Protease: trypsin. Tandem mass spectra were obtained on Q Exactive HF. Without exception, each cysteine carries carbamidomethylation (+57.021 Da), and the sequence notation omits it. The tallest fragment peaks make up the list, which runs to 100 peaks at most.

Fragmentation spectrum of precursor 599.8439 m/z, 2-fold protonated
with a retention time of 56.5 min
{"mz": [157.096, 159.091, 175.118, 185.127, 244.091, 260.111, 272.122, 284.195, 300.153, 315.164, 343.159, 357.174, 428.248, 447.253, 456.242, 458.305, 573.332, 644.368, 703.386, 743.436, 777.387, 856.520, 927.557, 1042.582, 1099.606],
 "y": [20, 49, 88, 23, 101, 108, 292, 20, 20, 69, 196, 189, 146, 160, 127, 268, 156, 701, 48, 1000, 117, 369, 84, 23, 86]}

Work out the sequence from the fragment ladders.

Given a precursor m/z of 599.8439 and a charge of 2+, the neutral mass equals 1197.673 Da.

y series, C-terminal residue first, counted from water plus a proton (19.018):
y1 175.118: +156.100 = R
y(n) 458.305: +283.187 = an open gap
y(n) 573.332: +115.027 = D
y(n) 644.368: +71.036 = A
y(n) 743.436: +99.068 = V
y(n) 856.520: +113.084 = L/I
y(n) 927.557: +71.037 = A
y(n) 1042.582: +115.025 = D
y(n) 1099.606: +57.024 = G
From the final y ion to the whole peptide (MH+): 99.07 = V

Starting from a proton (1.007), the b series reads from the N-terminus:
b(n) 157.096: +156.089 = possibly R, or G + V (order not shown)
b(n) 272.122: +115.026 = D
b(n) 343.159: +71.037 = A
b(n) 456.242: +113.083 = L/I

What the steps support is VGDALVAD<283.187>R; they leave the rest open. Any L could be I.

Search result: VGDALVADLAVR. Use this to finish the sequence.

Gap 283.187 -> LAV (283.190)
Peptide mass: 1197.672 Da (calculated).

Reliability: 99%
Peak labels:
157.096,b2
175.118,y1
185.127,int. AL
244.091,int. GDA
272.122,b3
284.195,int. ALV
300.153,int. DAL
315.164,a4
343.159,b4
357.174,int. GDAL
428.248,a5
456.242,b5
458.305,y4
573.332,y5
644.368,y6
743.436,y7
856.520,y8
927.557,y9
1042.582,y10
1099.606,y11